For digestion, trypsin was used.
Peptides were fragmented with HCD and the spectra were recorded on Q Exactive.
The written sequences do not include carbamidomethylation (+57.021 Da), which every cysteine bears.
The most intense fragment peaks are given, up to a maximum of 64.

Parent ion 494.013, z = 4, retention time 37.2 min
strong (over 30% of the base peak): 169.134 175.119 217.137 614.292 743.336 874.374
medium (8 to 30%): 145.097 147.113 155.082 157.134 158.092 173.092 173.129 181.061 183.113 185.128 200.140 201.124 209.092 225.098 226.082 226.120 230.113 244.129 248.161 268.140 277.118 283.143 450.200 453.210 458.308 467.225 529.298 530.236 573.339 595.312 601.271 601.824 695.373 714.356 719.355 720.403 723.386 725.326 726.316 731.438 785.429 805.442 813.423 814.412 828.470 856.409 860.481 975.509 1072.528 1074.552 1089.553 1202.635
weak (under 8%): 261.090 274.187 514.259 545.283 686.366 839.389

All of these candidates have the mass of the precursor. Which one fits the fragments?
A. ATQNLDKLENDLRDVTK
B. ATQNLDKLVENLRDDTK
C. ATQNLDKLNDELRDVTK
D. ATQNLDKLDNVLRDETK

Option C. Matched fragment ions of the b and y series: 9 for A, 8 for B, 11 for C and 9 for D.

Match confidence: 0.99
Fragment annotation: 145.097 = a_2, 147.113 = y_1, 155.082 = b_2-H2O, 173.092 = b_2, 248.161 = y_2, 283.143 = b_3-H2O, 545.283 = y_9(2+), 601.824 = y_10(2+), 723.386 = y_12(2+), 731.438 = y_6, 860.481 = y_7, 975.509 = y_8, 1072.528 = y_9-NH3, 1089.553 = y_9, 1202.635 = y_10